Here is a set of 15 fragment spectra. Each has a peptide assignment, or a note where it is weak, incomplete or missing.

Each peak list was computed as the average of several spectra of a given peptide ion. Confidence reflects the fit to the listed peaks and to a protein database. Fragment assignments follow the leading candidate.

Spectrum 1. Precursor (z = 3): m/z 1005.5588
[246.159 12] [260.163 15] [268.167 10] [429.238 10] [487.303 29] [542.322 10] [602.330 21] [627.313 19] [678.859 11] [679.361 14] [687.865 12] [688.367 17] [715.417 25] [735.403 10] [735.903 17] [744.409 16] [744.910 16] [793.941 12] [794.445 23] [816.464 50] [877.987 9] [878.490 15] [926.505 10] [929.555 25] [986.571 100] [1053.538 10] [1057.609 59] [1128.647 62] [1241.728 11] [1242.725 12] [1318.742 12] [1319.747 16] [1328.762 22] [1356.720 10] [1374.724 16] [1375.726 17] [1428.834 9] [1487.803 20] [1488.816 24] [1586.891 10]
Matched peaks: 246.159 y2 +AR, 487.303 y4 +QL, 602.330 y5 +D, 715.417 y6 +L, 816.464 y7 +T, 929.555 y8 +I, 986.571 y9 +G, 1057.609 y10 +A, 1128.647 y11 +A, 1241.728 y12 +I, 1328.762 y13 +S, 429.238 b4, 542.322 b5 +I, 688.367 b13++, 744.910 b14++ +L, 794.445 b15++ +V, 679.361 b13-H2O++, 735.903 b14-H2O++, 878.490 b17-H2O++, 1242.725 y12 iso1
Ranking:
- VLSEITSSLN(deam)KDSLVVSIAAGITLDQLAR (99%)
Chemical formula: C131H228N34O46
Bond coverage: 16 of 28

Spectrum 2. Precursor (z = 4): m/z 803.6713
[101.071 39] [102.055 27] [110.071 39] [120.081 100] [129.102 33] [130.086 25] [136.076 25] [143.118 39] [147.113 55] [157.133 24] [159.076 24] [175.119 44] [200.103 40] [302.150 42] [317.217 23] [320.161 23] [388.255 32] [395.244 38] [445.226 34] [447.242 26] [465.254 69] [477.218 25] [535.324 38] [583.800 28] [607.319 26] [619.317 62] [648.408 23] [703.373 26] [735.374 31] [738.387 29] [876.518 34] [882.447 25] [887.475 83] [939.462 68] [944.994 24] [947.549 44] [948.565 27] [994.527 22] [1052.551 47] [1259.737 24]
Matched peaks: 147.113 y1 +K, 317.217 y3 +AV, 388.255 y4 +A, 535.324 y5 +F, 648.408 y6 +I, 876.518 y8 +DI, 947.549 y9 +A, 1259.737 y12 +AQI, 607.319 b6, 735.374 b7 +Q, 882.447 b8 +F, 939.462 b9 +G, 1052.551 b10 +I, 129.102 y1-H2O, 130.086 y1-NH3, 143.118 a2, 159.076 SA internal, 200.103 AQ internal, 101.071 Q immonium, 102.055 E immonium, 110.071 H immonium, 120.081 F immonium, 948.565 y9 iso1
Ranking:
- VAALHDQFGIN(deam)AAESAQEVAQIADIIFAAVK (80%)
- VAALHDQFGINAAESAQ(deam)EVAQIADIIFAAVK (10%)

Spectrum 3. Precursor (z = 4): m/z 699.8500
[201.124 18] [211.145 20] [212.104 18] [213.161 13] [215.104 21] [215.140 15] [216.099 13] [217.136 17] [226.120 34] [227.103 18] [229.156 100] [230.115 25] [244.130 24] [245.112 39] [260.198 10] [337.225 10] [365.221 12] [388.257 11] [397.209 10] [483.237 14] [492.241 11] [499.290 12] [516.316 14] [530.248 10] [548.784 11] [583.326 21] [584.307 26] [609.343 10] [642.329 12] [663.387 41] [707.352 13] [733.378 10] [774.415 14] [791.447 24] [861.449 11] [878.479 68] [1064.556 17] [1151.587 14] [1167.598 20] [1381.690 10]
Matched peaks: 260.198 y2 +LK, 388.257 y3 +Q, 516.316 y4 +Q, 663.387 y5 +F, 791.447 y6 +Q, 878.479 y7 +S, 1064.556 y8 +W, 1151.587 y9 +S, 215.104 b2 +VD, 1381.690 b12, 499.290 y4-NH3, 774.415 y6-NH3, 483.237 PQWA internal, 733.378 PQWAIH internal
Ranking:
- VDPQWAIHYSLAYTSWSQFQQLK (90%)
Chemical formula: C132H186N32O36
Bond coverage: 10 of 22

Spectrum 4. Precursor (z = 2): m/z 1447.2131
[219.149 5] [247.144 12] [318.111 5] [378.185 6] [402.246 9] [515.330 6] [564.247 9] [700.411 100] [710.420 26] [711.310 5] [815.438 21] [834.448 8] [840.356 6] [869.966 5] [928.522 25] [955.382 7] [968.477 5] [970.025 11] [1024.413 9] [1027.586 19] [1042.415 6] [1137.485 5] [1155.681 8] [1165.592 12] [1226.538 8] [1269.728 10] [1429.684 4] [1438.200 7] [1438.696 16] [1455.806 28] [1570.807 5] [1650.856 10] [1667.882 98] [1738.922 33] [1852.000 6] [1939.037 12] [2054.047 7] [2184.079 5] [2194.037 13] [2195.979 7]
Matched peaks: 402.246 y3 +NLR, 515.330 y4 +I, 700.411 y6 +GQ, 815.438 y7 +D, 928.522 y8 +I, 1027.586 y9 +V, 1155.681 y10 +K, 1269.728 y11 +N, 1455.806 y12 +W, 1667.882 y14 +PD, 834.448 y14++, 1738.922 y15 +A, 869.966 y15++, 1852.000 y16 +L, 1939.037 y17 +S, 970.025 y17++, 2054.047 y18 +D, 1165.592 y20++ +FE, 247.144 b2 +VF, 378.185 b3 +M, 564.247 b5 +AD, 711.310 b6 +F, 840.356 b7 +E, 955.382 b8 +D, 1042.415 b9 +S, 1226.538 b11 +LA, 2194.037 b19, 1650.856 y14-NH3, 1024.413 b9-H2O, 1137.485 b10-H2O, 219.149 a2, 1438.200 precursor-H2O++, 1438.696 precursor-NH3++, 318.111 MAD internal
Ranking:
- VFMADFEDSLAPDWNKVIDGQINLR (99%)
Chemical formula: C130H197N33O40S
Bond coverage: 18 of 24

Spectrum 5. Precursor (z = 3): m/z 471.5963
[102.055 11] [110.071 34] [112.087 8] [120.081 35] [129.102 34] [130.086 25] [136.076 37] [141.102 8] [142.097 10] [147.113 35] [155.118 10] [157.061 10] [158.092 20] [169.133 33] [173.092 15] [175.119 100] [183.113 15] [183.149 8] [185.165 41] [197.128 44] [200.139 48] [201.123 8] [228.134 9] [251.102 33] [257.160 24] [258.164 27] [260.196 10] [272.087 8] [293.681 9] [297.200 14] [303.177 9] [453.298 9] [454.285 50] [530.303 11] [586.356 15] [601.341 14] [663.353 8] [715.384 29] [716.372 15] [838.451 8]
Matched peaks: 147.113 y1 +K, 260.196 y2 +I, 129.102 y1-H2O, 130.086 y1-NH3, 185.165 a2, 110.071 H immonium
Ranking:
- VISDSASAHSVVIK (60%)
- something else (40%)

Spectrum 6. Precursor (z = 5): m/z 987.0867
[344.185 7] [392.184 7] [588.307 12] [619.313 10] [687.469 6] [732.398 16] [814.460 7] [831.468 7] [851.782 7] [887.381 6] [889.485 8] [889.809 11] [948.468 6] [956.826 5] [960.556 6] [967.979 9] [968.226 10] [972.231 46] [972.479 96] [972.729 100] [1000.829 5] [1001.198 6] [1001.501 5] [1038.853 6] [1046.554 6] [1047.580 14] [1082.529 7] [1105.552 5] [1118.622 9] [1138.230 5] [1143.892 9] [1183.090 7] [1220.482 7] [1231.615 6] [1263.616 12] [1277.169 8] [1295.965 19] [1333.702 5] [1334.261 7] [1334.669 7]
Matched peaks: 960.556 y9, 1047.580 y10 +S, 1118.622 y11 +A, 814.460 y16++, 1277.169 y23++, 851.782 y23+++, 1333.702 y24++ +L, 889.485 y24+++, 956.826 y26+++ +SD, 1038.853 y28+++ +DM, 1105.552 y30+++ +AE, 1143.892 y31+++ +D, 1263.616 y34+++ +PYV, 1295.965 y35+++ +P, 619.313 b5, 732.398 b6 +I, 831.468 b7 +V, 1046.554 b9 +TN, 392.184 YDL internal, 889.809 y24+++ iso1
Ranking:
- VQYDLIVTNPPYVDAEDMSDLPNEYRHEPELGLASGTDGLKLTR (90%)
Chemical formula: C216H336N56O74S
Bond coverage: 15 of 43

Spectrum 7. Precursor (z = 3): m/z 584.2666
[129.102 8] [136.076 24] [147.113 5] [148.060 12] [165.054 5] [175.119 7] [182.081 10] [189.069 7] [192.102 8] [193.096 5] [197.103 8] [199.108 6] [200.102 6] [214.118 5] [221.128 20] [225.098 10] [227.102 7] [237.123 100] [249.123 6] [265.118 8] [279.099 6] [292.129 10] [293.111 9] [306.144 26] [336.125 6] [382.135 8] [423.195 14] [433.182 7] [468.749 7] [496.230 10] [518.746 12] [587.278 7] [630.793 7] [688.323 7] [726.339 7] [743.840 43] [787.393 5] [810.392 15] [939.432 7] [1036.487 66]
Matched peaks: 175.119 y1 +R, 810.392 y7, 939.432 y8 +E, 1036.487 y9 +P, 518.746 y9++, 587.278 y10++ +H, 630.793 y11++ +S, 743.840 y13++ +PE, 496.230 y13+++, 265.118 b2 +TY, 237.123 a2, 197.103 SH-CO internal, 199.108 PE-CO internal, 221.128 TF-CO internal, 225.098 SH internal, 227.102 PE internal, 249.123 TF internal, 136.076 Y immonium
Ranking:
- TYPESHPEGGLC(cam)TFR (99%)
Chemical formula: C76H111N21O25S
Bond coverage: 7 of 14

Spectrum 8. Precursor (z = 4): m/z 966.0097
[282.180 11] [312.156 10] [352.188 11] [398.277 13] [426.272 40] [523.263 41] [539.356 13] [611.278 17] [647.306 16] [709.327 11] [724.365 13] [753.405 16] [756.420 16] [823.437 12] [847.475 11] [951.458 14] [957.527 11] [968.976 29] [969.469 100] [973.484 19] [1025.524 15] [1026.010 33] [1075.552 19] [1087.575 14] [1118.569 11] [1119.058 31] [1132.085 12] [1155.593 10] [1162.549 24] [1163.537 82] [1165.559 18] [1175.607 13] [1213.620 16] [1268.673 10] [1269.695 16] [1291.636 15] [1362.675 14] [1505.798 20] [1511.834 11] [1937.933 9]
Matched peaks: 523.263 y4, 709.327 y6 +AN(deam), 951.458 y8 +IE, 1163.537 y10 +PD, 1291.636 y11 +K, 1362.675 y12 +A, 1937.933 y17, 969.469 y17++, 1026.010 y18++ +L, 1075.552 y19++ +V, 1119.058 y20++ +S, 1175.607 y21++ +I, 426.272 b4, 539.356 b5 +I, 1269.695 b12, 1511.834 b14 +LE, 756.420 b14++, 847.475 b16-H2O++, 398.277 a4, 647.306 PLDSYA internal
Ranking:
- VINVIN(deam)GKTDTLLEISVLPLDSYAKPDIEAN(deam)YQGR (90%)
Chemical formula: C172H278N42O58
Bond coverage: 14 of 34

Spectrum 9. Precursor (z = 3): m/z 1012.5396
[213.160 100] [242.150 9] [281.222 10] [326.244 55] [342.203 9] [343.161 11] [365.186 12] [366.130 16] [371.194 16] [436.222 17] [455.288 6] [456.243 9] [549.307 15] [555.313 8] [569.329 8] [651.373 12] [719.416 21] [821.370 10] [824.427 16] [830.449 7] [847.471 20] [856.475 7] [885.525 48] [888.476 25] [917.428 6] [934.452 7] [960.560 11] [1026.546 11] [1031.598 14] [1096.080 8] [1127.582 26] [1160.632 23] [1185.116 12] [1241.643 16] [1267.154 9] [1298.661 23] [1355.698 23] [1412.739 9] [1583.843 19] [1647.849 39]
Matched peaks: 365.186 y3 +SMK, 436.222 y4 +A, 549.307 y5 +I, 719.416 y7 +GI, 847.471 y8 +Q, 960.560 y9 +I, 1031.598 y10 +A, 1160.632 y11 +E, 1647.849 y16, 824.427 y16++, 888.476 y17++ +K, 1026.546 y19++ +YI, 1127.582 y21++ +SD, 1241.643 y23++ +N(deam)L, 1355.698 y25++ +LD, 213.160 b2 +VL, 326.244 b3 +L, 830.449 y8-NH3, 1583.843 y16-CH4SO, 856.475 y17-CH4SO++, 651.373 b6-H2O, 242.150 IQ internal, 342.203 LLD internal, 366.130 SDY internal, 455.288 LLLD internal
Ranking:
- VLLLDN(deam)LSDYIKPGM(ox)SVEAIQGIIASMK (99%)
Chemical formula: C135H227N31O43S2
Bond coverage: 15 of 27

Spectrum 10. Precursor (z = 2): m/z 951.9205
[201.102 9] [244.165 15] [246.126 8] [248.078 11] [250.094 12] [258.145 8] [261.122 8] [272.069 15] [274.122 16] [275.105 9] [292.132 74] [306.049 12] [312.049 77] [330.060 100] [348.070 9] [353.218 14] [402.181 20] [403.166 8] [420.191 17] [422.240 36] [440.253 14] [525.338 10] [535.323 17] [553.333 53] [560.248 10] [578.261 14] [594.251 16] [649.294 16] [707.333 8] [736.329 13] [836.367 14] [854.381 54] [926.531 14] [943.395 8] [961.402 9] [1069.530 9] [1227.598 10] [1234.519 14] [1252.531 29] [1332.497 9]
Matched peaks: 292.132 y2 +C(cam)L, 420.191 y3 +Q, 578.261 y5 +GT, 649.294 y6 +A, 736.329 y7 +S, 1252.531 y12, 258.145 b3 +VAS, 274.122 y2-H2O, 402.181 y3-H2O, 403.166 y3-NH3, 560.248 y5-H2O, 1234.519 y12-H2O, 353.218 b4-H2O, 440.253 b5-H3PO4, 553.333 b6-H3PO4, 1069.530 b11-H3PO4, 1227.598 b13-H3PO4
Ranking:
- VASIS(ph)LPTSC(cam)ASAGTQC(cam)L (60%)
- VASISLPTS(ph)C(cam)ASAGTQC(cam)L (15%)
- VASISLPT(ph)SC(cam)ASAGTQC(cam)L (10%)
- VAS(ph)ISLPTSC(cam)ASAGTQC(cam)L (5%)

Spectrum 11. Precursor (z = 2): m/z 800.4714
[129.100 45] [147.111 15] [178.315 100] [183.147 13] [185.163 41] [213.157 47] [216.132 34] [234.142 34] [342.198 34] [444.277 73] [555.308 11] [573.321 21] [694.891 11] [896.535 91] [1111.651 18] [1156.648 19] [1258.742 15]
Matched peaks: 147.111 y1 +K, 234.142 y2 +S, 444.277 y4 +PL, 573.321 y5 +E, 896.535 y8 +PII, 1111.651 y10 +SK, 213.157 b2 +VL, 342.198 b3 +E, 1156.648 b10, 129.100 y1-H2O, 216.132 y2-H2O, 555.308 y5-H2O, 185.163 a2
Ranking:
- VLEFSKPIIEPLSK (99%)
Chemical formula: C76H126N16O21
Bond coverage: 8 of 13

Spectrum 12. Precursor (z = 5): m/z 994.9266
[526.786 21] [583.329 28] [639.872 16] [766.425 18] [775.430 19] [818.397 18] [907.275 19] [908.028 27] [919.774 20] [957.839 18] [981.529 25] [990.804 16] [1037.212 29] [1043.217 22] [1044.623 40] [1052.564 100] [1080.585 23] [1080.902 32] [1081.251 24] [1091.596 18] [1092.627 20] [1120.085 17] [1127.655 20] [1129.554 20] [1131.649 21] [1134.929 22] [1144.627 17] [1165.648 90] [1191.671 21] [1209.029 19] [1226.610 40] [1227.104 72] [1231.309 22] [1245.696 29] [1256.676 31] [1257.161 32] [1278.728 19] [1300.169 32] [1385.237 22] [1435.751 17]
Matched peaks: 1044.623 y9, 1131.649 y10 +S, 1257.161 y22++, 957.839 y26+++, 1043.217 y28+++ +QQ, 1080.902 y29+++ +I, 981.529 b9, 1052.564 b10 +A, 526.786 b10++, 1165.648 b11 +I, 583.329 b11++, 1278.728 b12 +I, 639.872 b12++, 775.430 b15-H2O++, 1081.251 y29+++ iso1
Ranking:
- VLDDPKVDVAIISTTYIQQTGLSPVHDSVFIEDKN(deam)SPYVNILVAR (80%)
- VLDDPKVDVAIISTTYIQ(deam)QTGLSPVHDSVFIEDKNSPYVNILVAR (5%)
- VLDDPKVDVAIISTTYIQQ(deam)TGLSPVHDSVFIEDKNSPYVNILVAR (5%)

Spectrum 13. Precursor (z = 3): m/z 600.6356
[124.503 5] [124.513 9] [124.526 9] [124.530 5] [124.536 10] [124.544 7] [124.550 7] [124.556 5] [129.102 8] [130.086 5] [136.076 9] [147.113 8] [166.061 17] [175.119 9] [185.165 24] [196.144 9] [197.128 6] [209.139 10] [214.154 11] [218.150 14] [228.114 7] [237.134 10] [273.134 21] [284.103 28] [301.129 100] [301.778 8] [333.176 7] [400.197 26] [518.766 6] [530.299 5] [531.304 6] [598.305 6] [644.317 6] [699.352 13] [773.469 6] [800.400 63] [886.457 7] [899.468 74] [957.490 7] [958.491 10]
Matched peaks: 147.113 y1 +K, 218.150 y2 +A, 333.176 y3 +D, 531.304 y5 +VV, 129.102 y1-H2O, 130.086 y1-NH3, 699.352 y12-H2O++, 185.165 a2, 136.076 Y immonium
Ranking:
- VIN(deam)GDNVHQQYVVDAK (75%)
- VINGDN(deam)VHQQYVVDAK (15%)

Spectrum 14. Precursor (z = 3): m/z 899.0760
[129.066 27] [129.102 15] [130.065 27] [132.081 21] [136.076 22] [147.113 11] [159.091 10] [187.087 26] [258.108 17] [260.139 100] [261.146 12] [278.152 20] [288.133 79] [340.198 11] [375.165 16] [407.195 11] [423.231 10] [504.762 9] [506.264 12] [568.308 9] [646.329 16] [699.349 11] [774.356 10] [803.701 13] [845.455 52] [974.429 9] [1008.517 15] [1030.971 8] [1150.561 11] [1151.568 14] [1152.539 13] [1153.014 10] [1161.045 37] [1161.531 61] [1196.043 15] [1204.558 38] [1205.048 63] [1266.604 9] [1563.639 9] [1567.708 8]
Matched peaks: 147.113 y1 +K, 278.152 y2 +M, 407.195 y3 +E, 506.264 y4 +V, 845.455 y7 +PNK, 423.231 y7++, 1008.517 y8 +Y, 504.762 y8++, 1266.604 y10 +EE, 1567.708 y12 +WD, 1030.971 y16++, 774.356 y18+++ +PY, 288.133 b2 +TW, 375.165 b3 +S, 129.102 y1-H2O, 1196.043 y19-NH3++, 260.139 a2, 340.198 PNK internal, 568.308 PNKVE internal, 699.349 PNKVEM internal, 136.076 Y immonium, 159.091 W immonium, 261.146 a2 iso1
Ranking:
- TWSPYLNHEWDEEYPNKVEMK (99%)
Chemical formula: C123H171N29O38S
Bond coverage: 11 of 20

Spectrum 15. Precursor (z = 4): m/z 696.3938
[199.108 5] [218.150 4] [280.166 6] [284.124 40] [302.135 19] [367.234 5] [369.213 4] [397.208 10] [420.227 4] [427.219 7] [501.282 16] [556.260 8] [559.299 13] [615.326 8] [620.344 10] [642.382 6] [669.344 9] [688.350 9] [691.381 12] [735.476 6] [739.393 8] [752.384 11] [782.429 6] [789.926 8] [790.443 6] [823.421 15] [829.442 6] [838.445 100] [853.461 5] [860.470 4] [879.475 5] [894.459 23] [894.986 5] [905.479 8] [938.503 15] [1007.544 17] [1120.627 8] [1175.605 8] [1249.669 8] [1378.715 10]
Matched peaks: 420.227 y3 +C(cam)LK, 620.344 y5 +SL, 691.381 y6 +A, 790.443 y7 +V, 905.479 y8 +D, 367.234 b4, 735.476 b8
Ranking:
- VPLGVIGVIYEARPNVTVDVASLC(cam)LK (90%)
Chemical formula: C126H212N32O36S
Bond coverage: 7 of 25

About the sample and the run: Sample organism: Escherichia coli. For these spectra the fragmentation method was HCD.